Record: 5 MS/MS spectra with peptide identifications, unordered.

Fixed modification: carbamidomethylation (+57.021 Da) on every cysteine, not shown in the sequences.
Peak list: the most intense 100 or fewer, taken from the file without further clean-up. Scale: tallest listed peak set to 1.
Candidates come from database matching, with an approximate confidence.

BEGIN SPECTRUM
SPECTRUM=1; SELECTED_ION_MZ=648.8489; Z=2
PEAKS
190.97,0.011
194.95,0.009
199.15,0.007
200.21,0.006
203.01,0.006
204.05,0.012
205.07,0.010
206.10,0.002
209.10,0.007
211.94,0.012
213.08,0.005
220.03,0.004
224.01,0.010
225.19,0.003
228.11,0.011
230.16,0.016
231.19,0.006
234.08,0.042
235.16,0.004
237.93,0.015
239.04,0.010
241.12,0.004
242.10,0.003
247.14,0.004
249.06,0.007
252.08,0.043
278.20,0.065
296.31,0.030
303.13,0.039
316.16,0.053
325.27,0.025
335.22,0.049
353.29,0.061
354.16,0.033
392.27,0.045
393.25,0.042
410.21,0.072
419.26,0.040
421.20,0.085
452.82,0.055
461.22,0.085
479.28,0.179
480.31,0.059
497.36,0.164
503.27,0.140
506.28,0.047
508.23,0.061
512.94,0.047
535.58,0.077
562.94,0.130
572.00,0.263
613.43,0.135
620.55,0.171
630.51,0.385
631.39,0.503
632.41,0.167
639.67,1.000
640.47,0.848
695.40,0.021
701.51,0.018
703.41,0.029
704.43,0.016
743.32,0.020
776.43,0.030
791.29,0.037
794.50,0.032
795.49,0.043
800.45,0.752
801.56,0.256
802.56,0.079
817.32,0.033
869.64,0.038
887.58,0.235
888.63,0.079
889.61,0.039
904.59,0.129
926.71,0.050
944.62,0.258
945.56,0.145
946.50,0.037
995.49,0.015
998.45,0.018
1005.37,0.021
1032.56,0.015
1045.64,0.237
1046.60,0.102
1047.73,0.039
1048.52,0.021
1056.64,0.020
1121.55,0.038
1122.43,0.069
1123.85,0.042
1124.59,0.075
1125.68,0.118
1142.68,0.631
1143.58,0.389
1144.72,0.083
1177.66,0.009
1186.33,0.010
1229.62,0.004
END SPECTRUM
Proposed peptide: GPPTGSPAESIKR 0.99
Calculated monoisotopic mass: 1295.6834 Da
Taxon: Homo sapiens
Marked peaks: b3 at 252.08, y2 at 303.13, a4 at 325.27, b4-H2O at 335.22, b4 at 353.29, b5-H2O at 392.27, b5 at 410.21, b6-H2O at 479.28, b6-H2O isotope at 480.31, b6 at 497.36, y4 at 503.27, y11-H2O^2 at 562.94, y11^2 at 572.00, y12^2 at 620.55, y5 at 632.41, prec-H2O^2 at 639.67, y6 at 703.41, y6 isotope at 704.43, b9-H2O at 776.43, b9 at 794.50, y7 at 800.45, y7 isotope at 801.56, y8-H2O at 869.64, y8 at 887.58, y8 isotope at 888.63, y9 at 944.62, y9 isotope at 945.56, y10 at 1045.64, y10 isotope at 1046.60, y11-H2O at 1124.59, y11-NH3 at 1125.68, y11 at 1142.68, y11 isotope at 1143.58

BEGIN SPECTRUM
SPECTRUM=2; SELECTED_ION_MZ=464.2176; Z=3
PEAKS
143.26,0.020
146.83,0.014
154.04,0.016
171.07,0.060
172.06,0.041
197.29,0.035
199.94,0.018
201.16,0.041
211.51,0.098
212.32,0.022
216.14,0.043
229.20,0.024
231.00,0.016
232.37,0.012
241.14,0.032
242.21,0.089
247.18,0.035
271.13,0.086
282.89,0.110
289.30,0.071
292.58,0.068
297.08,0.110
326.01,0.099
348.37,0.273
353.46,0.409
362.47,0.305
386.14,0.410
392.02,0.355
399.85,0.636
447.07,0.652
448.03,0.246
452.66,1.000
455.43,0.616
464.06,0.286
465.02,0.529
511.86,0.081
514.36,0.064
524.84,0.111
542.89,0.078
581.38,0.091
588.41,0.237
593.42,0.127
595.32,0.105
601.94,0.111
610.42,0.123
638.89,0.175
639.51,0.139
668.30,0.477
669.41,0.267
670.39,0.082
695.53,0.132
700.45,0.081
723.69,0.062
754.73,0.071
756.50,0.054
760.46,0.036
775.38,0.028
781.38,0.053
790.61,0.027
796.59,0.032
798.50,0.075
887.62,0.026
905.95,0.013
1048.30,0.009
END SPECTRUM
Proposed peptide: ISYNDMFEMLK 0.90
Calculated monoisotopic mass: 1389.6309 Da
Taxon: Homo sapiens
Marked peaks: b2 at 201.16, y2-H2O at 242.21, b5^2 at 297.08, b6^2 at 362.47, y6^2 at 399.85, y8^2 at 514.36, b5 at 593.42, y10^2 at 639.51, y6-NH3 at 781.38, y6 at 798.50

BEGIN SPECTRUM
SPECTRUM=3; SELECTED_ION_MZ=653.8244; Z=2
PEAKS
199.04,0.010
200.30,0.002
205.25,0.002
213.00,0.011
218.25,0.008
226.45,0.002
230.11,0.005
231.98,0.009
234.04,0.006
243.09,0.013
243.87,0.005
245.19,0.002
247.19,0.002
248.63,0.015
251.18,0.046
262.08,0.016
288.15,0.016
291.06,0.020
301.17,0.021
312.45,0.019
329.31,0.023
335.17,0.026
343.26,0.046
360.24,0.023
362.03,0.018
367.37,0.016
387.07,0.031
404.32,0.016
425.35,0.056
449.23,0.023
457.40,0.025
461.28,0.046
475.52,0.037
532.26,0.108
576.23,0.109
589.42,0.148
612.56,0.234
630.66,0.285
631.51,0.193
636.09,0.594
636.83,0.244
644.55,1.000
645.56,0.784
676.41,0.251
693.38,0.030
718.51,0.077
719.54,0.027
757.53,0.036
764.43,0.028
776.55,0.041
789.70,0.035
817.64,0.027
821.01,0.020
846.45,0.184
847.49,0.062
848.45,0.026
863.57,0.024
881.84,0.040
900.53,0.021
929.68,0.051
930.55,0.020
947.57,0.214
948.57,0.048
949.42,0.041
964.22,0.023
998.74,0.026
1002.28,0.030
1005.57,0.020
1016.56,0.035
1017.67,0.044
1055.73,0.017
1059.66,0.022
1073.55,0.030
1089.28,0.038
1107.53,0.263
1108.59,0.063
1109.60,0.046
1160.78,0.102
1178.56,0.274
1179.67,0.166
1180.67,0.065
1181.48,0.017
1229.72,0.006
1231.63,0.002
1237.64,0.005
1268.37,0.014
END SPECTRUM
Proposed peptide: KACTGLSGPGSGSK 0.99
Calculated monoisotopic mass: 1305.6347 Da
Taxon: Homo sapiens
Marked peaks: y3 at 291.06, b3-NH3 at 343.26, b4 at 461.28, y6 at 532.26, y7 at 589.42, prec-H2O^2 at 644.55, y8 at 676.41, b7 at 718.51, b7 isotope at 719.54, b8-H2O at 757.53, y10 at 846.45, y10 isotope at 847.49, y11 at 947.57, y11 isotope at 948.57, b11 at 1016.56, b12 at 1073.55, y12 at 1107.53, y12 isotope at 1108.59, b13 at 1160.78, y13 at 1178.56, y13 isotope at 1179.67

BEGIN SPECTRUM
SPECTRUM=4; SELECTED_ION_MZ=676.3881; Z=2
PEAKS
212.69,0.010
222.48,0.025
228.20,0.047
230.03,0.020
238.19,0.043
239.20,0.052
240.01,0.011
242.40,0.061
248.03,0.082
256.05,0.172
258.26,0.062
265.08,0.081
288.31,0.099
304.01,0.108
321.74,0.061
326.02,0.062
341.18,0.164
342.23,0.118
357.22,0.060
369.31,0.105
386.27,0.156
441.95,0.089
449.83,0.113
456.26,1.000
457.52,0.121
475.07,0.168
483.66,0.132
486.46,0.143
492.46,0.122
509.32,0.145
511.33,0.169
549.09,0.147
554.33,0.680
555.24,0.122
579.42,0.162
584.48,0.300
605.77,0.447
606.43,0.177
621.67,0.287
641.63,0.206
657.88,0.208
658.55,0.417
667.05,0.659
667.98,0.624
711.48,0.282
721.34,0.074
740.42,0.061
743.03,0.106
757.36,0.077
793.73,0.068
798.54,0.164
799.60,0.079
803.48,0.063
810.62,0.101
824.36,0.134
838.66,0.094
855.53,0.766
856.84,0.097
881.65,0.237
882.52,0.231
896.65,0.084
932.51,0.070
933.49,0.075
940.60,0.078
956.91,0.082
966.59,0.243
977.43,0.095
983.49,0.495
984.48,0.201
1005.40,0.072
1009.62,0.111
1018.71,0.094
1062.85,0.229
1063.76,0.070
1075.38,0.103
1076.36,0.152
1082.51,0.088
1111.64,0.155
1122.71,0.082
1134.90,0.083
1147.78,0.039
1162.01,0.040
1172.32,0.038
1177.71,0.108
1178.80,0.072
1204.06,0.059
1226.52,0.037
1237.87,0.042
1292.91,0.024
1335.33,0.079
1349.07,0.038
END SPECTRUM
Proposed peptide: NIEKLLSHLER 0.90
Calculated monoisotopic mass: 1350.7619 Da
Taxon: Homo sapiens
Marked peaks: b2 at 228.20, y2 at 304.01, b3 at 357.22, y4 at 554.33, y4 isotope at 555.24, y5 at 641.63, prec-H2O^2 at 667.05, b6 at 711.48, b7 at 798.54, b7 isotope at 799.60, b10 at 1177.71, b10 isotope at 1178.80, y10 at 1237.87

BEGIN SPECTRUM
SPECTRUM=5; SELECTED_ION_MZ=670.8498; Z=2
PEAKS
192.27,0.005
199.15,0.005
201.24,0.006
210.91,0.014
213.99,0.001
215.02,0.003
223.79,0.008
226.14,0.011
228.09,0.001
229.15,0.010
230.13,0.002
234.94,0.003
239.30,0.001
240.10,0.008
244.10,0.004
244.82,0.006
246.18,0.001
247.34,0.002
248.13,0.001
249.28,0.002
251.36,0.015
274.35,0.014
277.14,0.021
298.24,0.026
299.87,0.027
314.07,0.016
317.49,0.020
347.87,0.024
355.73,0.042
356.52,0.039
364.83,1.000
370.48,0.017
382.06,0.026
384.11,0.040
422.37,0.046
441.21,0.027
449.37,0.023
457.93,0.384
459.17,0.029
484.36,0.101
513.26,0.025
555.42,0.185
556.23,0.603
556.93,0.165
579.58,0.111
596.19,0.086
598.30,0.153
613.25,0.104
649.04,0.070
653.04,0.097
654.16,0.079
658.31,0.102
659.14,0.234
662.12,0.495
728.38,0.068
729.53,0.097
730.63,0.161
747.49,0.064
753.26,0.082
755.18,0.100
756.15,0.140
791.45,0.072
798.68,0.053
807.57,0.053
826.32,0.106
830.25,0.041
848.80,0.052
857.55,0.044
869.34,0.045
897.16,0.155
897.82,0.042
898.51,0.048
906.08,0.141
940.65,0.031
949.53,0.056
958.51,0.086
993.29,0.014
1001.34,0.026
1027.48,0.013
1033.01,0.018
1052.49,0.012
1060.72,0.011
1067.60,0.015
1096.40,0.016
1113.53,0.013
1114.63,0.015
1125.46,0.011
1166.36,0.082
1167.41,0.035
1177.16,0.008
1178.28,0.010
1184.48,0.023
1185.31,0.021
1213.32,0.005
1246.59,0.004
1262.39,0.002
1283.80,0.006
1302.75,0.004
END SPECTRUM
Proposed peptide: EDRGPGTSGIPVR 0.90
Calculated monoisotopic mass: 1339.6844 Da
Taxon: Homo sapiens
Marked peaks: b3-NH3 at 384.11, b4-NH3 at 441.21, b4 at 457.93, y4 at 484.36, b5 at 555.42, prec-H2O^2 at 662.12, y7 at 729.53, b9 at 857.55, y10 at 940.65, b12 at 1166.36, b12 isotope at 1167.41

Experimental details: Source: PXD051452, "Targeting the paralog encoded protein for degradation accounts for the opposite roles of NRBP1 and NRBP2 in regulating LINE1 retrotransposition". Sample origin: Homo sapiens. Enzyme: trypsin. Fragment m/z values are accurate only to about 0.5.